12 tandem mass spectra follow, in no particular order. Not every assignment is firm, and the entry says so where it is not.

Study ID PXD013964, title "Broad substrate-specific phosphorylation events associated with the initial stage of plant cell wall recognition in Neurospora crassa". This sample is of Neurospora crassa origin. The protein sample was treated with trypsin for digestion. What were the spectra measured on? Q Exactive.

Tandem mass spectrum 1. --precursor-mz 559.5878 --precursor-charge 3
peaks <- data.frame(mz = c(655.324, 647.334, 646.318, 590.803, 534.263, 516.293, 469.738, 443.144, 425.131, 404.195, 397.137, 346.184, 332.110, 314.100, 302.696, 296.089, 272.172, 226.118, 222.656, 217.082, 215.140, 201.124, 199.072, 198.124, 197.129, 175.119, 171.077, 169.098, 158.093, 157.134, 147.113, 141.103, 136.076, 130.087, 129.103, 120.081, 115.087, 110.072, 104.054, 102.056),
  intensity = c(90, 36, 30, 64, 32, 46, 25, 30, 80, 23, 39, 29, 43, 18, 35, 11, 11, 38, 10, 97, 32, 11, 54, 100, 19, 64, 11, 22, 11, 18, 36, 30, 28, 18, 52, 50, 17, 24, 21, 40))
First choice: TS[Phospho]VEIESEYDRLR (confidence 0.70); or T[Phospho]SVEIESEYDRLR (confidence 0.25)
Same sequence; the site is what is uncertain.
Fragment ions for the leading candidate: 655.32 (y10++) | 175.12 (y1) | 590.80 (y9++) | 102.06 (immonium E) | 534.26 (y8++) | 646.32 (y10-H2O++) | 136.08 (immonium Y) | 469.74 (y7++) | 158.09 (y1-NH3) | 171.08 (b2-H3PO4) | 222.66 (y3++)

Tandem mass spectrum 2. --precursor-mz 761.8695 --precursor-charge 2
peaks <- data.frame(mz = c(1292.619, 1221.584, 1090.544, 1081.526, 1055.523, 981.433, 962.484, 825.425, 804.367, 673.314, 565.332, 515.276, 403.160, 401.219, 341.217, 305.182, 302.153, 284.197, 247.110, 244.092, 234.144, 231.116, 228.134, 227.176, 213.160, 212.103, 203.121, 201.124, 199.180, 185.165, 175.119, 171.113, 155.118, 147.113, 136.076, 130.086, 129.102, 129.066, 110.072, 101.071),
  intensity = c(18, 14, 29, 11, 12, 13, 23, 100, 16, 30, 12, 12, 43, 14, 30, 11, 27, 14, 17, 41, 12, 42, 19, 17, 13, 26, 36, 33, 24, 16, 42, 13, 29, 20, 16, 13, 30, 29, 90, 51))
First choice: VMAMGAHPNYLYR (confidence 0.99)
Modified residues: none
Fragment ions: 825.43 (y6) | 110.07 (immonium H) | 101.07 (GA-CO internal) | 175.12 (y1) | 231.12 (b2) | 203.12 (a2) | 1090.54 (y9) | 129.07 (GA internal) | 302.15 (b3) | 212.10 (PN internal) | 962.48 (y7) | 1292.62 (y11) | 136.08 (immonium Y) | 1221.58 (y10)

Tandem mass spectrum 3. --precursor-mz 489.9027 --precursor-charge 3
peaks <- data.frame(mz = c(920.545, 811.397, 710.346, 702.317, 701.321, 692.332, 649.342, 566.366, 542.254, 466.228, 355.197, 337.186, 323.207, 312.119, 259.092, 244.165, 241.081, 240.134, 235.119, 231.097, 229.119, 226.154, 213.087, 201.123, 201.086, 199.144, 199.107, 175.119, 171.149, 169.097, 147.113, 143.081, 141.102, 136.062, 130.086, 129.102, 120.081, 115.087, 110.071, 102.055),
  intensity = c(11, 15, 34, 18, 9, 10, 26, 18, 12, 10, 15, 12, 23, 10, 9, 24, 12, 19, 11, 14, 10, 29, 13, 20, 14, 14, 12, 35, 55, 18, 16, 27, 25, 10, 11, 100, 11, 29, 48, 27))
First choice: VVEEAETPAHEEK (confidence 0.90)
Modified residues: none
Fragment ions: 129.10 (y1-H2O) | 171.15 (a2) | 110.07 (immonium H) | 710.35 (y6) | 102.06 (immonium E) | 147.11 (y1) | 811.40 (y7) | 199.14 (b2) | 542.25 (y4) | 130.09 (y1-NH3) | 692.33 (y6-H2O)

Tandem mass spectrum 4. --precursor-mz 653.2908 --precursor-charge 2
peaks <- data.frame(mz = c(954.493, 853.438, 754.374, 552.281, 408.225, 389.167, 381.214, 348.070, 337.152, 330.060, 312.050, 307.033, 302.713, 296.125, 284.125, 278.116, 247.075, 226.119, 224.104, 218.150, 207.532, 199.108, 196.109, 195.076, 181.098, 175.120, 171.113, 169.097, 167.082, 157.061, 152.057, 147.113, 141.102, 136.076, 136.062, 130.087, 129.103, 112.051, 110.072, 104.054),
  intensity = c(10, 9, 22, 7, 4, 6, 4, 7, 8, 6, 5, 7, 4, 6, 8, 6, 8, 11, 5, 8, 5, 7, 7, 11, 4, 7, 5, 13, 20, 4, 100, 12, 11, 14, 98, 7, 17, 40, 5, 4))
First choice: SS[Phospho]PTVTTGNYAK (confidence 0.75); or S[Phospho]SPTVTTGNYAK (confidence 0.25)
Same sequence; the site is what is uncertain.
Fragment ions for the leading candidate: 754.37 (y7) | 129.10 (y1-H2O) | 136.08 (immonium Y) | 147.11 (y1) | 954.49 (y9) | 853.44 (y8) | 218.15 (y2) | 552.28 (y5) | 130.09 (y1-NH3) | 381.21 (y3) | 157.06 (b2-H3PO4)

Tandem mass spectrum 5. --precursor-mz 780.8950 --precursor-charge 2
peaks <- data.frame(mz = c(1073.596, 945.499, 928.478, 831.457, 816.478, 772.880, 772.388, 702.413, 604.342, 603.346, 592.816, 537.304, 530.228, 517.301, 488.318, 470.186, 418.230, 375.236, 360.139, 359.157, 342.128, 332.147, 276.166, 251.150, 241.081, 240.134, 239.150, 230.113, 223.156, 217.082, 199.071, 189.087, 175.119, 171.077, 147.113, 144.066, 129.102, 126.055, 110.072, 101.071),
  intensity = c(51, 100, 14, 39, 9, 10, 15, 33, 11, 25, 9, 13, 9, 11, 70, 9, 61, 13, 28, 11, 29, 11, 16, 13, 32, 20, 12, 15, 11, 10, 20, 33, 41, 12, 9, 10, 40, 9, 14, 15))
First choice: [Acetyl]-TDTQKNEVDLVTR (confidence 0.99)
Modified residues: acetylation on the N-terminus
Fragment ions: 945.50 (y8) | 488.32 (y4) | 1073.60 (y9) | 175.12 (y1) | 831.46 (y7) | 702.41 (y6) | 189.09 (DT-CO internal) | 241.08 (b2-H2O) | 342.13 (b3-H2O) | 360.14 (b3) | 603.35 (y5) | 199.07 (DT-H2O internal) | 276.17 (y2) | 230.11 (TQ internal) | 772.39 (precursor-NH3++) | 101.07 (immonium Q) | 928.48 (y8-NH3) | 375.24 (y3) | 537.30 (y9++) | 332.15 (a3) | 217.08 (DT internal) | 144.07 (b1) | 470.19 (b4-H2O) | 592.82 (y10-NH3++)

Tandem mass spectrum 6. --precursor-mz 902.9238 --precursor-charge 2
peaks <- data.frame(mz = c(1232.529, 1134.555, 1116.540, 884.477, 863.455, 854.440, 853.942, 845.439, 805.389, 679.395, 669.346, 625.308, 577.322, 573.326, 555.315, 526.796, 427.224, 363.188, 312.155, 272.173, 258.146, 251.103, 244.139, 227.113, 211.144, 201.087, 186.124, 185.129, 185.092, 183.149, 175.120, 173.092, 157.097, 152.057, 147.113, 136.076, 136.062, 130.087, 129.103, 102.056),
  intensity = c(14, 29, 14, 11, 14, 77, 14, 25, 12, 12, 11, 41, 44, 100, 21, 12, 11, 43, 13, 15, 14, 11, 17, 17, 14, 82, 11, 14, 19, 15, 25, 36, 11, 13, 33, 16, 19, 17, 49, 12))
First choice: SRPQSS[Phospho]PTPVDPLSEK (confidence 0.60); or SRPQS[Phospho]SPTPVDPLSEK (confidence 0.25); or SRPQSSPT[Phospho]PVDPLSEK (confidence 0.05)
Same sequence; the site is what is uncertain.
Fragment ions for the leading candidate: 573.33 (y5) | 129.10 (y1-H2O) | 363.19 (y3) | 625.31 (b6-H3PO4) | 147.11 (y1) | 1134.56 (b11-H3PO4) | 555.32 (y5-H2O) | 227.11 (b2-NH3) | 130.09 (y1-NH3) | 244.14 (b2) | 258.15 (y2-H2O) | 1232.53 (b11) | 853.94 (precursor-H3PO4++) | 312.16 (PVD internal) | 102.06 (immonium E) | 884.48 (y8)

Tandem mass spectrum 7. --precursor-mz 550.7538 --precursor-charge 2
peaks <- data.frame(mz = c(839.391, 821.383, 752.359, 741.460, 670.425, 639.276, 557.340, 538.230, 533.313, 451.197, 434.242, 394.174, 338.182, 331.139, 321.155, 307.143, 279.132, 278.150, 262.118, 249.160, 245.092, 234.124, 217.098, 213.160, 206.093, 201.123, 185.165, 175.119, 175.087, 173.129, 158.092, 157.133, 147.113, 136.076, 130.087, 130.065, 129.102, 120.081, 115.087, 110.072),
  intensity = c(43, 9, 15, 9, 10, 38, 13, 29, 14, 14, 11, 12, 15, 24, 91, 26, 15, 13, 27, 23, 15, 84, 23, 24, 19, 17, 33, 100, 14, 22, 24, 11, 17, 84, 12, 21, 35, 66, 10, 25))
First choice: NFSLTSGSC[Carbamidomethyl]K (confidence 0.99)
Modified residues: carbamidomethylation on C9
Fragment ions: 321.16 (a3) | 234.12 (a2) | 120.08 (immonium F) | 839.39 (y8) | 639.28 (y6) | 129.10 (y1-H2O) | 538.23 (y5) | 262.12 (b2) | 307.14 (y2) | 331.14 (b3-H2O) | 173.13 (SL-CO internal) | 147.11 (y1) | 201.12 (SL internal) | 752.36 (y7) | 245.09 (b2-NH3) | 451.20 (y4) | 130.09 (y1-NH3) | 394.17 (y3) | 821.38 (y8-H2O)

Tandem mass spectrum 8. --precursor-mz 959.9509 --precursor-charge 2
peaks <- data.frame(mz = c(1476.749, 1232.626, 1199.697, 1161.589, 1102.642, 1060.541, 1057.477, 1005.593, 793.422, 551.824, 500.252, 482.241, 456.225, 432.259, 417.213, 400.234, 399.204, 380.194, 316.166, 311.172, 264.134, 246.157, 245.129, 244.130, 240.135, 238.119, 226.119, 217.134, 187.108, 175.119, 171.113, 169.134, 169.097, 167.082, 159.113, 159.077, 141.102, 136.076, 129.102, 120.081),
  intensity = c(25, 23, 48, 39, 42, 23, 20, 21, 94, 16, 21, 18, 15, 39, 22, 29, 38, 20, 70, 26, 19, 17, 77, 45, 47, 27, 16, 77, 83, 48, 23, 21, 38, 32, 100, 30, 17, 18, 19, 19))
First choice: SVGTPFATTPS[Phospho]PTYSVAR (confidence 0.80); or SVGTPFATT[Phospho]PSPTYSVAR (confidence 0.20)
Same sequence; the site is what is uncertain.
Fragment ions for the leading candidate: 159.11 (a2) | 793.42 (y7) | 187.11 (b2) | 245.13 (PF internal) | 217.13 (PF-CO internal) | 316.17 (PFA internal) | 175.12 (y1) | 244.13 (b3) | 432.26 (y4) | 1161.59 (y11-H3PO4) | 169.10 (b2-H2O) | 159.08 (GT internal) | 1476.75 (y14-H3PO4) | 1232.63 (y12-H3PO4) | 1060.54 (y10-H3PO4) | 171.11 (VA internal) | 417.21 (TPFA internal) | 1057.48 (y9) | 120.08 (immonium F) | 136.08 (immonium Y) | 246.16 (y2) | 226.12 (b3-H2O)

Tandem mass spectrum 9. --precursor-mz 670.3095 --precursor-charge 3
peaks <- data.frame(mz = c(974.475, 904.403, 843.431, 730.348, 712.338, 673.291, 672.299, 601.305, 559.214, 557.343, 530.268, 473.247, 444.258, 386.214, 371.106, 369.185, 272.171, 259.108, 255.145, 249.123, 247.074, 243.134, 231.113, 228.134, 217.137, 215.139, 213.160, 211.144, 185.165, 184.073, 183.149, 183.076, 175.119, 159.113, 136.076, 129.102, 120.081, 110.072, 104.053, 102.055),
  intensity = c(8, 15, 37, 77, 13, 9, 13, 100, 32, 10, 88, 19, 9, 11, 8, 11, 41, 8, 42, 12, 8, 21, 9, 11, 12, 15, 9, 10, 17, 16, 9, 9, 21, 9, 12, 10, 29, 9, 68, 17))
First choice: EFGNELVDMMLEAGSNPR (confidence 0.99)
Modified residues: none
Fragment ions: 601.31 (y6) | 530.27 (y5) | 730.35 (y7) | 104.05 (immonium M) | 255.15 (y2-NH3) | 272.17 (y2) | 843.43 (y8) | 559.21 (b5-H2O) | 120.08 (immonium F) | 243.13 (EL internal) | 175.12 (y1) | 473.25 (y4) | 102.06 (a1) | 185.17 (LV-CO internal) | 215.14 (EL-CO internal) | 904.40 (b8) | 712.34 (y7-H2O) | 672.30 (b6-H2O) | 249.12 (a2) | 386.21 (y3) | 369.19 (y3-NH3) | 213.16 (LV internal) | 974.48 (y9) | 247.07 (DM internal) | 259.11 (b2-H2O)

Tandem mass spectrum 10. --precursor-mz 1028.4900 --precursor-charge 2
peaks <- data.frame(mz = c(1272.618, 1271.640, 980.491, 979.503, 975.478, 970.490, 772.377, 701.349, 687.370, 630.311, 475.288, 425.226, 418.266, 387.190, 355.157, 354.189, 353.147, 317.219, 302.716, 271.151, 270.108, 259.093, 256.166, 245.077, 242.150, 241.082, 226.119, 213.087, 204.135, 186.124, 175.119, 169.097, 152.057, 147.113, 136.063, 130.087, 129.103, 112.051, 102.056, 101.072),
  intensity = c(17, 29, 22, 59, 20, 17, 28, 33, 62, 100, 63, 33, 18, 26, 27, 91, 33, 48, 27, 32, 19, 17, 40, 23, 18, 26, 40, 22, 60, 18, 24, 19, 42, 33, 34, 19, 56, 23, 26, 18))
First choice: RNT[Phospho]ASSVATLSSNPDGTLGK (confidence 0.60); or RNTASS[Phospho]VATLSSNPDGTLGK (confidence 0.20); or RNTASSVAT[Phospho]LSSNPDGTLGK (confidence 0.10); or RNTAS[Phospho]SVATLSSNPDGTLGK (confidence 0.10)
Same sequence; the site is what is uncertain.
Fragment ions for the leading candidate: 354.19 (b3-H3PO4) | 475.29 (y5) | 687.37 (y7) | 204.14 (y2) | 979.50 (precursor-H3PO4++) | 129.10 (y1-H2O) | 317.22 (y3) | 147.11 (y1) | 425.23 (b4-H3PO4) | 271.15 (b2) | 1271.64 (b13-H3PO4) | 387.19 (DGTL internal) | 213.09 (PD internal) | 975.48 (y10) | 130.09 (y1-NH3) | 270.11 (PDG internal) | 418.27 (y4) | 186.12 (y2-H2O)

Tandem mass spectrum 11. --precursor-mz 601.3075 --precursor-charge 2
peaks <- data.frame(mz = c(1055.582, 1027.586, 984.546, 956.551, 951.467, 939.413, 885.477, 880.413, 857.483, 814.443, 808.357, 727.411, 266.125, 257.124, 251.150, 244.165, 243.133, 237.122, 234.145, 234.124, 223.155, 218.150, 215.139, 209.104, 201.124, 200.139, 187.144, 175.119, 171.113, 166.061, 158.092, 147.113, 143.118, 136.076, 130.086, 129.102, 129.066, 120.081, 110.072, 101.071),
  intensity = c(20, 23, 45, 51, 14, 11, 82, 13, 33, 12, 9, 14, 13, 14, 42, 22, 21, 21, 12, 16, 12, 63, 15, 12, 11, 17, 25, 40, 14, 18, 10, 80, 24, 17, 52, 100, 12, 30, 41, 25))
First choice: LHAGHAFSFSK (confidence 0.90)
Modified residues: none
Fragment ions: 129.10 (y1-H2O) | 147.11 (y1) | 130.09 (y1-NH3) | 251.15 (b2) | 110.07 (immonium H) | 120.08 (immonium F) | 951.47 (y9) | 266.13 (HAG internal) | 234.15 (y2) | 223.16 (a2)

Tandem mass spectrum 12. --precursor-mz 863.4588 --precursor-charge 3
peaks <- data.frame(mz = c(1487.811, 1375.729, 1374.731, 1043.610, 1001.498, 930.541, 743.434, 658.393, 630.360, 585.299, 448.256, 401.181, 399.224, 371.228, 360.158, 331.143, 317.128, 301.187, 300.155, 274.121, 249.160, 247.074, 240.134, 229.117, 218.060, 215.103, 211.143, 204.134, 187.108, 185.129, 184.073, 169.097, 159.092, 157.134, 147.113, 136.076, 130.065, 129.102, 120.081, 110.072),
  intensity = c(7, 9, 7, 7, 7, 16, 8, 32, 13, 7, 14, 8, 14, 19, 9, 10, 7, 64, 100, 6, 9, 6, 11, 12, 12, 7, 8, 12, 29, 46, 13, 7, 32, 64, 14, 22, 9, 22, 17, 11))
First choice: AIDVWSVGC[Carbamidomethyl]ILAEMLSGKPLFPGK (confidence 0.99)
Modified residues: carbamidomethylation on C9
Fragment ions: 300.16 (b3) | 301.19 (y3) | 157.13 (a2) | 185.13 (b2) | 658.39 (y6) | 159.09 (immonium W) | 187.11 (y2-NH3) | 129.10 (y1-H2O) | 371.23 (a4) | 120.08 (immonium F) | 930.54 (y9) | 448.26 (y4) | 147.11 (y1) | 399.22 (b4) | 229.12 (ID internal) | 218.06 (GC[Carbamidomethyl] internal) | 204.13 (y2) | 331.14 (GC[Carbamidomethyl]I internal) | 401.18 (DVW internal) | 211.14 (PL internal) | 215.10 (DV internal) | 317.13 (VGC[Carbamidomethyl] internal) | 585.30 (b5) | 274.12 (WS internal)